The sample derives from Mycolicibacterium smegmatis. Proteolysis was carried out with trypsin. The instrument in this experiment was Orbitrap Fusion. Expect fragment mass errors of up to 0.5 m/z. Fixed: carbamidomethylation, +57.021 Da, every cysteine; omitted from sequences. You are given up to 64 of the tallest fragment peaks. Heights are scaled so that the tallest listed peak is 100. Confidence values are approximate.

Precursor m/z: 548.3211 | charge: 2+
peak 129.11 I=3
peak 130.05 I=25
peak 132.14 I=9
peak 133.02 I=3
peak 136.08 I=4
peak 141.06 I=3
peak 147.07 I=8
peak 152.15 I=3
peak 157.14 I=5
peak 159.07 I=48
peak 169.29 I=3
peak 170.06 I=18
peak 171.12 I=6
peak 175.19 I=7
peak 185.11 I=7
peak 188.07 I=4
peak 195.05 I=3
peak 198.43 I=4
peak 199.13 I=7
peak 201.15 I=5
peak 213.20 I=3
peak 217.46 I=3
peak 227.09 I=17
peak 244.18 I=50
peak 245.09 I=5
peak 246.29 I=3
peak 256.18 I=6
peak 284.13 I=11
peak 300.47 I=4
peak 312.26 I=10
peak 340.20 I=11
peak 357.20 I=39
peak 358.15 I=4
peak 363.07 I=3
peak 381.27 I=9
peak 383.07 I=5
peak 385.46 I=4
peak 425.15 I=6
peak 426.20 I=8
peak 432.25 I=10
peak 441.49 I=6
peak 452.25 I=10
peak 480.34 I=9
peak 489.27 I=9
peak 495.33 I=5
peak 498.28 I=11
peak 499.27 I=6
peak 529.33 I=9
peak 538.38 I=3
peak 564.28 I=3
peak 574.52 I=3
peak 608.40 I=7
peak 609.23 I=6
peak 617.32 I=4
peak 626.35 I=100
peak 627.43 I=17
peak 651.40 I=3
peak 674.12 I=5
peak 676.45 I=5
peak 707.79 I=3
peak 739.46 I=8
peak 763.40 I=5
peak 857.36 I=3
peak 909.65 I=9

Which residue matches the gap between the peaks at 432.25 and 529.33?
For a gap of 97.08, the match is proline (P), with residue mass 97.05.

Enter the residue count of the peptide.
9 residues in total.

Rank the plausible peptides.
WGLIPPWVK
Probability correct: 99%

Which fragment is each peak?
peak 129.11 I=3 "y1-H2O+"
peak 130.05 I=25 "y1-NH3+"
peak 132.14 I=9 "none"
peak 133.02 I=3 "none"
peak 136.08 I=4 "none"
peak 141.06 I=3 "none"
peak 147.07 I=8 "y1+"
peak 152.15 I=3 "none"
peak 157.14 I=5 "none"
peak 159.07 I=48 "none"
peak 169.29 I=3 "none"
peak 170.06 I=18 "none"
peak 171.12 I=6 "none"
peak 175.19 I=7 "none"
peak 185.11 I=7 "none"
peak 188.07 I=4 "none"
peak 195.05 I=3 "none"
peak 198.43 I=4 "none"
peak 199.13 I=7 "none"
peak 201.15 I=5 "none"
peak 213.20 I=3 "none"
peak 217.46 I=3 "none"
peak 227.09 I=17 "b2-NH3+"
peak 244.18 I=50 "b2+"
peak 245.09 I=5 "none"
peak 246.29 I=3 "none"
peak 256.18 I=6 "none"
peak 284.13 I=11 "none"
peak 300.47 I=4 "none"
peak 312.26 I=10 "none"
peak 340.20 I=11 "b3-NH3+"
peak 357.20 I=39 "b3+"
peak 358.15 I=4 "b3+ 13C"
peak 363.07 I=3 "none"
peak 381.27 I=9 "none"
peak 383.07 I=5 "none"
peak 385.46 I=4 "none"
peak 425.15 I=6 "none"
peak 426.20 I=8 "none"
peak 432.25 I=10 "y3+"
peak 441.49 I=6 "none"
peak 452.25 I=10 "b4-H2O+"
peak 480.34 I=9 "none"
peak 489.27 I=9 "none"
peak 495.33 I=5 "none"
peak 498.28 I=11 "none"
peak 499.27 I=6 "none"
peak 529.33 I=9 "y4+"
peak 538.38 I=3 "none"
peak 564.28 I=3 "none"
peak 574.52 I=3 "none"
peak 608.40 I=7 "y5-H2O+"
peak 609.23 I=6 "none"
peak 617.32 I=4 "none"
peak 626.35 I=100 "y5+"
peak 627.43 I=17 "y5+ 13C"
peak 651.40 I=3 "none"
peak 674.12 I=5 "none"
peak 676.45 I=5 "none"
peak 707.79 I=3 "none"
peak 739.46 I=8 "y6+"
peak 763.40 I=5 "none"
peak 857.36 I=3 "none"
peak 909.65 I=9 "y8+"

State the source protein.
Abasic site processing protein (MSMEG_1891, A0QTL9), residues 73 to 81 (shared; other genes: 1).

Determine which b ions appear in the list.
b2 and b3.

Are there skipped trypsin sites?
No missed sites.

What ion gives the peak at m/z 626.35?
The peak at m/z 626.35 is the ion y5+, which here means the last 5 residues (PPWVK), charge 1+.